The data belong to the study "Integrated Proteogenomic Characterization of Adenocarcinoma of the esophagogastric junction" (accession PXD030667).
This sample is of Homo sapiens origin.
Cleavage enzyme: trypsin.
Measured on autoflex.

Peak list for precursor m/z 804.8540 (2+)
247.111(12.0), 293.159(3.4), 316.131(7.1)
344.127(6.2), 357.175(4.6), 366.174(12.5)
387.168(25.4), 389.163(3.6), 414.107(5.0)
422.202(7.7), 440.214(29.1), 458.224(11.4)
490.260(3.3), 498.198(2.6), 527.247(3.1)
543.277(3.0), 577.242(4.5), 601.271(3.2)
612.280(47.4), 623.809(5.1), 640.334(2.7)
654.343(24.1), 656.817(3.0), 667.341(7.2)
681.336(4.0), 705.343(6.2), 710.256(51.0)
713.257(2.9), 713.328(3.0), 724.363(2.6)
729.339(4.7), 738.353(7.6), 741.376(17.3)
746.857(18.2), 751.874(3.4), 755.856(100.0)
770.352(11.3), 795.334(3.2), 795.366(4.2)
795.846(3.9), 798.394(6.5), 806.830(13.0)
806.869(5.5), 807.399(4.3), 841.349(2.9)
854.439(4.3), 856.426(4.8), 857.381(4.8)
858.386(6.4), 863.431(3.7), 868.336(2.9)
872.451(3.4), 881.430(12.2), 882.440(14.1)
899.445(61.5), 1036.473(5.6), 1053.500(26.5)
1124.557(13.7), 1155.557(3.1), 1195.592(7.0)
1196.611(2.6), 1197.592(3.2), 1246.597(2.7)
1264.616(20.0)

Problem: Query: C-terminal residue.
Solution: Methionine, written M.

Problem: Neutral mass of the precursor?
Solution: M = (m/z − 1.00728) × 2 = 1607.693 Da.

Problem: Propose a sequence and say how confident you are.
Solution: TPASTPVSGTPQAS[+79.9663]PM
Match confidence: high
Alternative assignments: none close

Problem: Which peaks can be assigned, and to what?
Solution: 755.856 precursor-H3PO4++; 899.445 b(10); 710.256 y(6); 612.280 y(6)-H3PO4; 440.214 b(5)-H2O; 1053.500 y(11)-H3PO4; 387.168 y(4)-H3PO4; 654.343 b(7); 1264.616 b(14)-H3PO4; 741.376 b(8); 1124.557 b(12); 881.430 b(10)-H2O; 247.111 y(2); 458.224 b(5); 770.352 y(8)-H3PO4; 316.131 y(3)-H3PO4; 1195.592 b(13); 798.394 b(9); 414.107 y(3); 857.381 y(9)-H3PO4; 357.175 b(4); 795.846 precursor-H2O++; 713.328 y(7)-H3PO4

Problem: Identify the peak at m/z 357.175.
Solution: Identity of m/z 357.175: b(4) - the first 4 residues (TPAS), charge 1+.

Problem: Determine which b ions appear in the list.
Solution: b4, b5, b7, b8, b9, b10, b12 and b13.